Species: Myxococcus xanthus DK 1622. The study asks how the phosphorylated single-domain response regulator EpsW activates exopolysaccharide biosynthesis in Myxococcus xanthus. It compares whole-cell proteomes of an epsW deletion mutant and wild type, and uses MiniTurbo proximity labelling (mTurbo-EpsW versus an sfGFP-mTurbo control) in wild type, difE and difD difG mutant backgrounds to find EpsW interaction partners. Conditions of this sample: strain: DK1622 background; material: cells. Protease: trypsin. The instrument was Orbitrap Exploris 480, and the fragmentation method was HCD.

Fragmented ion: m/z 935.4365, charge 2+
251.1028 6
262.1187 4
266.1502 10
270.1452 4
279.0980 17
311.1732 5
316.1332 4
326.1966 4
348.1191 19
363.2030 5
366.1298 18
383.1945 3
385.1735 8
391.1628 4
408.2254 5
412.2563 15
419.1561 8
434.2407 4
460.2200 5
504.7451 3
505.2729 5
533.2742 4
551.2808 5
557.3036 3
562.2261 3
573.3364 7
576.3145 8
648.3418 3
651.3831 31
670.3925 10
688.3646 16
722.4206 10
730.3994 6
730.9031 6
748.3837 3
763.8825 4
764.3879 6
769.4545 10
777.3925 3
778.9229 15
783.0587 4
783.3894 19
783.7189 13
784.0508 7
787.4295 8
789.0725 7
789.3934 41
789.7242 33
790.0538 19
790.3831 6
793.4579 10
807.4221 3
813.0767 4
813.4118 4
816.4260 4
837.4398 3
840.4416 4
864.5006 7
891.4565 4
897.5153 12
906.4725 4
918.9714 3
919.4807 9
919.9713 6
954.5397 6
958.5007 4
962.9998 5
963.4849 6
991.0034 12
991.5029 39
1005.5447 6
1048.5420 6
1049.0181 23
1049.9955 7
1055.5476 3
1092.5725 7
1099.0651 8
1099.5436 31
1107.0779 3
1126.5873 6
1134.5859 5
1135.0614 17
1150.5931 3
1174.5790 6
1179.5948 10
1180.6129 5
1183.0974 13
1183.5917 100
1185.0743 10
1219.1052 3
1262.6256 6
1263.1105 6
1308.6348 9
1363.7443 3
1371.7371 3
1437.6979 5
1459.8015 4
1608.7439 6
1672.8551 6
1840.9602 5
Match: NFGNEESSAFVN[Deamidated]GLLDR
Conf.: fairly high
Modifications: deamidation on N12
Calculated mass: 1868.8541 Da
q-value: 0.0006
Protein: Transcription antitermination protein NusB (nusB, Q1D350)
Species: Myxococcus xanthus
Precursor neutral mass: 1868.858 Da
Peak assignments: 262.12 -> b2 | 562.23 -> b5 | 573.34 -> y5 | 688.36 -> y6 | 787.43 -> y7 | 1005.54 -> y9 | 1092.57 -> y10 | 1179.59 -> y11 | 1308.63 -> y12 | 1437.70 -> y13 | 1608.74 -> y15